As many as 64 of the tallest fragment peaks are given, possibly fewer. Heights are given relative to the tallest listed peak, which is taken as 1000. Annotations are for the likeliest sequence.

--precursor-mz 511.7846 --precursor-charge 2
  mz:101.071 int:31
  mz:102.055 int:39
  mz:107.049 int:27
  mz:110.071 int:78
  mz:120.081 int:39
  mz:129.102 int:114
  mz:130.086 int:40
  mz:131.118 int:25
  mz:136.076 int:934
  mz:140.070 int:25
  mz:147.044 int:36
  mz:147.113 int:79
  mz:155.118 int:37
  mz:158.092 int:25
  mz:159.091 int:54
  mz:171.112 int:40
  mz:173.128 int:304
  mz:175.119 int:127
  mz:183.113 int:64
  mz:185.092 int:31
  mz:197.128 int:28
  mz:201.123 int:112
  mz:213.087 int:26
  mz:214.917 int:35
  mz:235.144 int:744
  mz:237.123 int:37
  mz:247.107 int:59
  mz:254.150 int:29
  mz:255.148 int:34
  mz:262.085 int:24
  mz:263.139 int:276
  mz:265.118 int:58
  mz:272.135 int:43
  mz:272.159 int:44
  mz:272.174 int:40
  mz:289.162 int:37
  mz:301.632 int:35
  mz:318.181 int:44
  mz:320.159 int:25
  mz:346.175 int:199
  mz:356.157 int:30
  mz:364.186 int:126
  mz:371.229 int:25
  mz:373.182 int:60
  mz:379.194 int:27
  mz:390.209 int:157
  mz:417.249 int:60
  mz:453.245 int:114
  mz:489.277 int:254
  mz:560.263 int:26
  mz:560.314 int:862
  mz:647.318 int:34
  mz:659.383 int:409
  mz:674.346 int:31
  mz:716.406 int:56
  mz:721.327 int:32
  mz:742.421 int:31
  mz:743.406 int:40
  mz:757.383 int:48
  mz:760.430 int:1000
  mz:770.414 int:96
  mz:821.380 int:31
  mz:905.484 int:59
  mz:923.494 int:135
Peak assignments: 175.119 y1+ +R | 289.162 y2+ +N | 390.209 y3+ +T | 489.277 y4+ +V | 560.314 y5+ +A | 659.383 y6+ +V | 760.430 y7+ +T | 923.494 y8+ +Y | 263.139 b2+ +VY | 364.186 b3+ +T | 158.092 y1-NH3+ | 272.135 y2-NH3+ | 373.182 y3-NH3+ | 742.421 y7-H2O+ | 743.406 y7-NH3+ | 905.484 y8-H2O+ | 453.245 y8-H2O++ | 346.175 b3-H2O+ | 235.144 a2+ | 171.112 internal-VA | 173.128 internal-TV-CO | 183.113 internal-TV-H2O | 201.123 internal-TV | 237.123 internal-YT-CO | 247.107 internal-YT-H2O | 254.150 internal-TVA-H2O | 265.118 internal-YT | 272.159 internal-TVA | 371.229 internal-TVAV | 136.076 Imm-Y
Match: VYTVAVTNR 99%
Modified residues: none; Mass error: -1.0 ppm; Matched intensity: 82%; Bond coverage: 8 of 8; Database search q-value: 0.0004; Order not shown by the fragments: none

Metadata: organism=Xenopus laevis. Experimental condition: material: calvaria bone (frontoparietal); time: stage NF60 (metamorphic tadpole). Digestion enzyme: trypsin. Peptides were fragmented with HCD and the spectra were recorded on Q Exactive HF-X.